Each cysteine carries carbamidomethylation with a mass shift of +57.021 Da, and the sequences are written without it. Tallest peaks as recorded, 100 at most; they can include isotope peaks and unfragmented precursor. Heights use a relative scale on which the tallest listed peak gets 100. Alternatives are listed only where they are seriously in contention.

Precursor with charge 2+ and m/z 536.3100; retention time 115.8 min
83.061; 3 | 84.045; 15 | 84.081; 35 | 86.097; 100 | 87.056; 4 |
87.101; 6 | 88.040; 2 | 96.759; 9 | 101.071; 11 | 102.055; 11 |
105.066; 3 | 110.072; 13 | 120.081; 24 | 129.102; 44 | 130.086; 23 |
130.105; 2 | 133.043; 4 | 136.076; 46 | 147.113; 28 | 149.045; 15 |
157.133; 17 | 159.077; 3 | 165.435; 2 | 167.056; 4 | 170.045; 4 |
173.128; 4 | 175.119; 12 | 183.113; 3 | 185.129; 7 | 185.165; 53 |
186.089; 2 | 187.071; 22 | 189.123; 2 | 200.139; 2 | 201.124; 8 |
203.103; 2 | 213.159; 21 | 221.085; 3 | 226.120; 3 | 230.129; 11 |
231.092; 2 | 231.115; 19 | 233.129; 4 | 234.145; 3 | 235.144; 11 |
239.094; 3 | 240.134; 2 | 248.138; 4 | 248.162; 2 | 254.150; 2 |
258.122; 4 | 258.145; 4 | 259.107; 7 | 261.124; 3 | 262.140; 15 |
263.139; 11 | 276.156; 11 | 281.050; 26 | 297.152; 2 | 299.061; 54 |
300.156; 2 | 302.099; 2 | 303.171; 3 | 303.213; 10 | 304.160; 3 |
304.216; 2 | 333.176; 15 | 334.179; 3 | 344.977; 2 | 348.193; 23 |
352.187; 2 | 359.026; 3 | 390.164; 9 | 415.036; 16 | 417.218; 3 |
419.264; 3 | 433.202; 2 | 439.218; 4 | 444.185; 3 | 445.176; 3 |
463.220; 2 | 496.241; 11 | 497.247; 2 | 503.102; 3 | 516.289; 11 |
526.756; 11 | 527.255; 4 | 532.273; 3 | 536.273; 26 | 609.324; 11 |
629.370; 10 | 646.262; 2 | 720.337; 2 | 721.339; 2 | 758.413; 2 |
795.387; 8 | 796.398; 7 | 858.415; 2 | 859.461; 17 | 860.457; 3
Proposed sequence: LVTEIVQNR - almost certain, 98%
Formula: C46H82N14O15; Monoisotopic mass: 1070.6084 Da; Mass error: -2.8 ppm; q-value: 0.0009; Source protein: Importin N-terminal domain-containing protein (TRIADDRAFT_32548, B3SB56); Measured neutral mass: 1070.605 Da
Annotated peaks: 175.119 -> y(1), 417.218 -> y(3), 516.289 -> y(4), 629.370 -> y(5), 758.413 -> y(6), 859.461 -> y(7), 213.159 -> b(2), 185.165 -> a(2), 84.045 -> imm. E-H2O, 86.097 -> imm. L/I, 87.056 -> imm. N, 101.071 -> imm. Q, 102.055 -> imm. E, 87.101 -> imm. L/I M+1, 860.457 -> y(7) M+1

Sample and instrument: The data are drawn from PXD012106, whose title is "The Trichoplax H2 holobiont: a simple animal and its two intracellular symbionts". Derived from Trichoplax sp. H2. Experimental condition: material: whole animals. Protein cleavage by trypsin. The measurements used Q Exactive as the mass spectrometer and HCD for fragmentation.